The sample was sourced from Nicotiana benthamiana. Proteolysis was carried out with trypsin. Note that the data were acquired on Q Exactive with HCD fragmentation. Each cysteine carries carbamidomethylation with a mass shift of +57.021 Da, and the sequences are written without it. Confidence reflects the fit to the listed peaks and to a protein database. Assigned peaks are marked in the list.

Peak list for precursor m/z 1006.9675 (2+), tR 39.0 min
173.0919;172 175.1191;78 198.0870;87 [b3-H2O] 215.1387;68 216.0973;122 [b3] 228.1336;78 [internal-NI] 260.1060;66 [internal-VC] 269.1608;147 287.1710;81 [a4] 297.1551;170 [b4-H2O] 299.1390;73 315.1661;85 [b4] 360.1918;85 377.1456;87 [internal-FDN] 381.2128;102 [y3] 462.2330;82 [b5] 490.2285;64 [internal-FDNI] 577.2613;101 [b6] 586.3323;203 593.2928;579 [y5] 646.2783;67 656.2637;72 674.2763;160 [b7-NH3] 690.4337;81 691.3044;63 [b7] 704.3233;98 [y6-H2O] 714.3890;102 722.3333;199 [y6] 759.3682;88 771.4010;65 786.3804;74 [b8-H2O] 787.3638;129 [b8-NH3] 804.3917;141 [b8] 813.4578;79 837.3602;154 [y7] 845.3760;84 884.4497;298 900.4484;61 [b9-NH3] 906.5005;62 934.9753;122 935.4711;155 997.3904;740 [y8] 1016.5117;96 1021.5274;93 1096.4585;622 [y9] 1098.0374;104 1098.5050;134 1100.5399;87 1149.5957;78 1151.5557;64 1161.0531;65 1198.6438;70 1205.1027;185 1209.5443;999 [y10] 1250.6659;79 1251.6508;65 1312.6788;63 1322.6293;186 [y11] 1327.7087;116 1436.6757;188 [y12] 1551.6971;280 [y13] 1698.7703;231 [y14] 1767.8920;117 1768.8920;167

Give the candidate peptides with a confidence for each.
AGSVFDNILVCDEPDYAK
Certainty: 0.99

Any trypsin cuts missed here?
Zero.

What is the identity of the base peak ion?
The signal at m/z 1209.5443 corresponds to y10, namely the last 10 residues (LVCDEPDYAK), charge 1+.

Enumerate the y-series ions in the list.
y3, y5, y6, y7, y8, y9, y10, y11, y12, y13 and y14.

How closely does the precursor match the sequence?
The computed m/z is 1006.9671; the error is therefore +0.4 ppm.